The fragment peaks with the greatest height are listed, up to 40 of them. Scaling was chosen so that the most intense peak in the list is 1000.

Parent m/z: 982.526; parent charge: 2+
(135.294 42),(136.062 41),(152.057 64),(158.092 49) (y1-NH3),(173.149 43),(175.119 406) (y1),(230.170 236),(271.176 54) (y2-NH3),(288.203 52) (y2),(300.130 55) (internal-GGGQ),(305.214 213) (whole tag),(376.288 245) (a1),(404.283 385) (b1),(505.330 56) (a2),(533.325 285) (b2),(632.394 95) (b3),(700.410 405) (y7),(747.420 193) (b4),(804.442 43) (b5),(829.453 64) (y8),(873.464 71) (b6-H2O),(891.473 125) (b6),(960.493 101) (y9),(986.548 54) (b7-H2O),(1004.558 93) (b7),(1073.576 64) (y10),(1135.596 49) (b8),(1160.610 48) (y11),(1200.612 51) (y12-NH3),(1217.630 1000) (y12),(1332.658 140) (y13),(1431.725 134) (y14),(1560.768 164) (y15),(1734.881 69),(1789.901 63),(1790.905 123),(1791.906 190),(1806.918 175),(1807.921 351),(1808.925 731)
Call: [TMTpro]-VEVDGSIMEGGGQILR
Reliability: very strong, 99%
Modifications: a TMTpro tag on the N-terminus
Share of listed intensity explained: 69%
Bond coverage: 11 of 15
Taxon: Homo sapiens
Measured neutral mass: 1963.037 Da
Residues the ladder does not order: G10-I14

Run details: The sample material stems from Homo sapiens. Proteolysis was carried out with trypsin. Fragmentation was carried out by HCD, with Orbitrap Exploris 480 as the instrument.